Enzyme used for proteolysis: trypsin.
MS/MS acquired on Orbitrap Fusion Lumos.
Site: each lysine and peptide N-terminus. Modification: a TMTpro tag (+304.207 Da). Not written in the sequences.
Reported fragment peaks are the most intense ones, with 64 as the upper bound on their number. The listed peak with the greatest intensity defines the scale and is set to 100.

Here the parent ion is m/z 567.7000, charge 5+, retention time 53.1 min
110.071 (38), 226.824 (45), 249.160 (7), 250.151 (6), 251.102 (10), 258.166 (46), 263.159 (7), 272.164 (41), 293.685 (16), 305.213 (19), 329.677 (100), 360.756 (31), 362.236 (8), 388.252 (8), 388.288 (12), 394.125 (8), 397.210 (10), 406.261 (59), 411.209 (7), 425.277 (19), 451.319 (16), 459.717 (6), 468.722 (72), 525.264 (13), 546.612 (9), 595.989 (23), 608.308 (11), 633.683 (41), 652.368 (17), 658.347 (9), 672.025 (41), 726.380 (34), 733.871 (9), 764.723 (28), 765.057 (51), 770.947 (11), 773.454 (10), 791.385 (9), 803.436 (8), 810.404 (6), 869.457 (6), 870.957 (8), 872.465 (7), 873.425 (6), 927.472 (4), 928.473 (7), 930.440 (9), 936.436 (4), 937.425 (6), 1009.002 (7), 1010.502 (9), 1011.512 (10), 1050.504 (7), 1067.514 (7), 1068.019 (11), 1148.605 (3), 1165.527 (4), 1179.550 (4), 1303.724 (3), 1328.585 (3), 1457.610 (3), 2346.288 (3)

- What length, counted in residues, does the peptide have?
  Number of residues: 17.

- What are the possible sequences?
  THDYDLYYRPNQDELRK
Confidence in the match: high

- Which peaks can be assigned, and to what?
  110.07	imm. H
263.16	b2-18(2+)
272.16	b2(2+)
305.21	whole tag
329.68	b3(2+)
360.76	y3(2+)
394.13	internal-DYD
406.26	b1
411.21	b4(2+)
425.28	y4(2+)
451.32	y1
459.72	b5-18(2+)
468.72	b5(2+)
525.26	b6(2+)
595.99	y11(3+)
633.68	y12(3+)
652.37	y8(2+)
658.35	b3
672.03	y13(3+)
726.38	y14(3+)
764.72	y15(3+)
765.06	y15(3+) isotope
803.44	y10-17(2+)
810.40	y16(3+)
936.44	b5
1303.72	y8

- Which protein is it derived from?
  Methyltransferase-related protein (Bd1311, Q6MNE7), residues 110 to 126.

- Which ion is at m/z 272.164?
  m/z 272.164 is assigned as b2(2+), that is, the first 2 residues (TH), charge 2+.

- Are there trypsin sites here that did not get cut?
  n = 1; after R16.